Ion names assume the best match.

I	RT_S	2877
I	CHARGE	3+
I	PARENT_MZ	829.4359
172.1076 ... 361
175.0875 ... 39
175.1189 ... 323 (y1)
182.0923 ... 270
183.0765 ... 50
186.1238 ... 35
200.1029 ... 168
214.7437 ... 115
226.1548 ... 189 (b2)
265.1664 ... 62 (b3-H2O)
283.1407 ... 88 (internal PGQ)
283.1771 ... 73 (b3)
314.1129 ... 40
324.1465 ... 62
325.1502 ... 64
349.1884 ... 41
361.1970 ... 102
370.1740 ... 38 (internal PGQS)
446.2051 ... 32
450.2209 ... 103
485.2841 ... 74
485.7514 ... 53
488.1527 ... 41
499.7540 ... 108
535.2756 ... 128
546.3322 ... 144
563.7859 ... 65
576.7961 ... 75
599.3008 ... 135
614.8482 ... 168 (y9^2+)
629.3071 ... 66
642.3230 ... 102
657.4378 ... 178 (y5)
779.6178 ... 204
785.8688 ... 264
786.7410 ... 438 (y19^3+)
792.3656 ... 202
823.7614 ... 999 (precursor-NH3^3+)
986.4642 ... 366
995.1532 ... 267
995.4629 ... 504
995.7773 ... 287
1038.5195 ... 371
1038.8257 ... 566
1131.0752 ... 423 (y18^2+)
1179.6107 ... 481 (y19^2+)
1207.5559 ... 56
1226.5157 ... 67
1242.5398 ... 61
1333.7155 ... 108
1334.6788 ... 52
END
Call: KPGQSFQEQVEHYRDKLLQR
P(correct): 90%
Lower-ranked matches: n/a
Molecular formula: C109H172N34O33 | Calculated mass: 2485.2826 Da | Mass error: +1.3 ppm | Share of listed intensity explained: 37% | Bond coverage: 6 of 19 | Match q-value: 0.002 | Protein: U2 snRNP-associated SURP motif-containing protein (U2surp, Q6NV83) | Location: 866-885 | Observed mass: 2485.286 Da | Stretches of unproven order: Q4-E11, H12-D15, K16-Q19

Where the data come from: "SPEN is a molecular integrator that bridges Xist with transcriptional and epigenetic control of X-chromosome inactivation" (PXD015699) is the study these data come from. The sample analysed here came from Mus musculus. The sample: material: nuclear extract; extract: GFP-trap immunoprecipitate. Protease for the digest: trypsin. Spectra were recorded on Q Exactive HF-X using HCD fragmentation.